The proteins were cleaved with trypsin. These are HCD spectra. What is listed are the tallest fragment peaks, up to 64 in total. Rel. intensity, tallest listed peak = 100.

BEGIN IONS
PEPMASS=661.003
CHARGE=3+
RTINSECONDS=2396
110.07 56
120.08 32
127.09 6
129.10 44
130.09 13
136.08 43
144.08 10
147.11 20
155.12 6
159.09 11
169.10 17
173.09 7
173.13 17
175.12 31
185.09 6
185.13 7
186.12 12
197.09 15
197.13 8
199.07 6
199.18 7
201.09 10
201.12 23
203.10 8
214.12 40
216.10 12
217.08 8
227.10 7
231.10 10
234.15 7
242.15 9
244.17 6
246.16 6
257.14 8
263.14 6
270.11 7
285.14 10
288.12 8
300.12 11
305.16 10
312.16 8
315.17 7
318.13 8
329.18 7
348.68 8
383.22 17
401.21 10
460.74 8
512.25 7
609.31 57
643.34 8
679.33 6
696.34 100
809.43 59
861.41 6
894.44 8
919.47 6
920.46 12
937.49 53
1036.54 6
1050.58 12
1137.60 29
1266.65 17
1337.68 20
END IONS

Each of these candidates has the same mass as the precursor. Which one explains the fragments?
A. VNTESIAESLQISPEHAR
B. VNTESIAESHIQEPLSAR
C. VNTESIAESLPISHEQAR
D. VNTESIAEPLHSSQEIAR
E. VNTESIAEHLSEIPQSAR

Result: A, VNTESIAESLQISPEHAR.

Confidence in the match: confident, 99%
Annotated peaks:
110.07	imm H
173.09	AE-CO internal
173.13	SI-CO internal
175.12	y1
185.09	SP internal
185.13	IA internal
186.12	a2
197.09	b2-NH3
199.07	ES-H2O internal
201.09	AE internal
201.12	SI internal
203.10	TE-CO internal
214.12	b2
216.10	NT internal
217.08	ES internal
227.10	PE internal
231.10	TE internal
242.15	LQ internal
246.16	y2
270.11	AES-H2O internal
288.12	AES internal
300.12	TES-H2O internal
305.16	y5++
315.17	b3
318.13	TES internal
329.18	SLQ internal
348.68	y6++
383.22	y3
401.21	ESIA internal
460.74	y8-NH3++
512.25	y4
609.31	y5
679.33	y6-NH3
696.34	y6
809.43	y7
919.47	y8-H2O
920.46	y8-NH3
937.49	y8
1050.58	y9
1137.60	y10
1266.65	y11
1337.68	y12